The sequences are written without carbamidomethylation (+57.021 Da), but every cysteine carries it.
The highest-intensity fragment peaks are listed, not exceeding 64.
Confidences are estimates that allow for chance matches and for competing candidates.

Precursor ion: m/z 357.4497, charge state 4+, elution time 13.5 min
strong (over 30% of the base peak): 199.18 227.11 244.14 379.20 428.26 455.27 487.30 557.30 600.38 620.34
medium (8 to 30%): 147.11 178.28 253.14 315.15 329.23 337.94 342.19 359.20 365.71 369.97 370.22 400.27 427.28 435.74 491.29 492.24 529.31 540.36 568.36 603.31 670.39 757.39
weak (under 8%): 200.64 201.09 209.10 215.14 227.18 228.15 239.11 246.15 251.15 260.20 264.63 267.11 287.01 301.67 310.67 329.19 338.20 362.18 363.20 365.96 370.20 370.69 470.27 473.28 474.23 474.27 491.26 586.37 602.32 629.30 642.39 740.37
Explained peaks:
147.11 y1
491.29 y4
246.15 y4²⁺
620.34 y5
310.67 y5²⁺
757.39 y6
379.20 y6²⁺
253.14 y6³⁺
435.74 y7²⁺
244.14 b2
428.26 b4
557.30 b5
670.39 b6
473.28 y4-H2O
474.27 y4-NH3
602.32 y5-H2O
603.31 y5-NH3
301.67 y5-H2O²⁺
740.37 y6-NH3
370.20 y6-H2O²⁺
370.69 y6-NH3²⁺
491.26 y8-H2O²⁺
227.11 b2-NH3
329.23 a3
400.27 a4
529.31 a5
642.39 a6
201.09 internal AE
239.11 internal HE-CO
251.15 internal IH
267.11 internal HE
470.27 internal RIAE
474.23 internal ESRT
Proposed sequence: SRIAEIHESRTK (secure, 99%)
Modifications: none
Calculated monoisotopic mass: 1425.7688 Da
Matched intensity: 53%
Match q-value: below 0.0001
Measured neutral mass: 1425.770 Da
Stretches of unproven order: S1-R2, I3-A4, S9-T11

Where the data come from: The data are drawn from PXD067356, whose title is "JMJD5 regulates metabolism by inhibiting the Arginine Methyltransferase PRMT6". Species listed for the study: Homo sapiens and Mus musculus. Conditions of this sample: genotype: JMJD5 wild type. Digestion of the proteins employed trypsin. Which instrument and fragmentation? Orbitrap Fusion Lumos and HCD.